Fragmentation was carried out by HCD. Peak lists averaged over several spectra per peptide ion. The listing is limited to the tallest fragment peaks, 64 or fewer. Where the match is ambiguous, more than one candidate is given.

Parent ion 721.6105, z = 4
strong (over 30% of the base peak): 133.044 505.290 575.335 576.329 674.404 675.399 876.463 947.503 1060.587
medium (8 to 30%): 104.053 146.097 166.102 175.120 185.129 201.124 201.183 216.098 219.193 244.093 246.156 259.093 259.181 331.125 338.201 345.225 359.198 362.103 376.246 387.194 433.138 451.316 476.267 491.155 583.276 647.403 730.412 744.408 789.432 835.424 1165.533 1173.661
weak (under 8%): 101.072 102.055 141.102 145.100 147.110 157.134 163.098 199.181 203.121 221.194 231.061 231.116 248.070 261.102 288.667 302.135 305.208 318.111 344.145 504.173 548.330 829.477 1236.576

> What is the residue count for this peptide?
It has 24 residues.

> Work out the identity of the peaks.
101.072: imm(Q)
102.055: imm(E)
104.053: imm(M)
133.044: imm(C(cam))
157.134: LA-28 internal
175.120: y1
185.129: LA internal
203.121: VM-28 internal
216.098: SQ internal
231.061: DD internal
231.116: VM internal
244.093: QD internal
246.156: y2
248.070: C[Carbamidomethyl]S internal
302.135: SDV internal
305.208: cleaved tag
318.111: DAM internal
331.125: SQD internal
344.145: DDI internal
345.225: y3
362.103: MDD internal
376.246: b1
387.194: LASD internal
433.138: DAMD internal
476.267: y4
491.155: C[Carbamidomethyl]SQD internal
505.290: b2
548.330: a3
575.335: y5
576.329: b3
647.403: a4
674.404: y6
675.399: b4
789.432: y7
835.424: b5
876.463: y8
947.503: y9
1060.587: y10
1165.533: b8
1173.661: y11
1236.576: b9

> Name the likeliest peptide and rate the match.
* [iTRAQ8plex]-AEAVC[Carbamidomethyl]SQDAMDDIILASDVVMVAR	0.99

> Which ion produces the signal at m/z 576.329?
The peak at m/z 576.329 is the ion b3, which here means the first 3 residues (AEA), charge 1+.

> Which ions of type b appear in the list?
b1, b2, b3, b4, b5, b8 and b9.

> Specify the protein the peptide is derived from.
Pyruvate kinase II (pykA, P21599), residues 227 to 250.

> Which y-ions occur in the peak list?
y1, y2, y3, y4, y5, y6, y7, y8, y9, y10 and y11.